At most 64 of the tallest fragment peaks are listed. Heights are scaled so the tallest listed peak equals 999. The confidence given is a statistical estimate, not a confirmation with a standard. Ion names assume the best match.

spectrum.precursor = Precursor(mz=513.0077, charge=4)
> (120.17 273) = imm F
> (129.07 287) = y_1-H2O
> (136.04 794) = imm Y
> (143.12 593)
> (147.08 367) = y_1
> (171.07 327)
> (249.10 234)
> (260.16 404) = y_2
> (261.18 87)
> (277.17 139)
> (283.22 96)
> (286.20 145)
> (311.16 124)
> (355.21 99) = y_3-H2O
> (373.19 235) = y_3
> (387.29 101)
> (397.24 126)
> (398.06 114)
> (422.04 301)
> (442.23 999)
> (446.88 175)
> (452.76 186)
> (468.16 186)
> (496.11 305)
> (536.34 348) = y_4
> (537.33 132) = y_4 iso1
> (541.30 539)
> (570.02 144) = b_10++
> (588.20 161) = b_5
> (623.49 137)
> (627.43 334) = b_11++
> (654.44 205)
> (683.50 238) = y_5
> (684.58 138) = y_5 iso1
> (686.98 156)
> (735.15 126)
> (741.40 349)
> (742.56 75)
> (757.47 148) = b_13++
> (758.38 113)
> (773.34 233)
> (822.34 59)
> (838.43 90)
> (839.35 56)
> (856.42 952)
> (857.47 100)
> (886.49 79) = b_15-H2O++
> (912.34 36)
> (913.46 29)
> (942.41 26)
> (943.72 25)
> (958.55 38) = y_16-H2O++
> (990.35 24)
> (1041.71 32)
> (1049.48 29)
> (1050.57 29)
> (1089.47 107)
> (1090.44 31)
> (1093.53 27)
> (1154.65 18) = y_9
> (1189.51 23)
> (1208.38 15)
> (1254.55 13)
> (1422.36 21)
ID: DGDHYVAHKDDLFYIIK (99%)
Modifications: none; Calculated mass: 2048.0003 Da; Error: +0.7 ppm; Bonds covered: 9 of 16; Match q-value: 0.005; Order not shown by the fragments: D1-Y5, V6-H8, K9-D10

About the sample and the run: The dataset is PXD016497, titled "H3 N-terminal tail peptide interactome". The sample derives from Xenopus laevis. Sample details: material: egg extract; extract: biotinylated H3.3 N-terminal tail peptide pull-down, streptavidin beads. Proteins were subjected to digestion with trypsin. The mass spectrometer used was Orbitrap Fusion, with HCD as the fragmentation method. Low-resolution MS/MS; allow 0.5 m/z on fragment masses.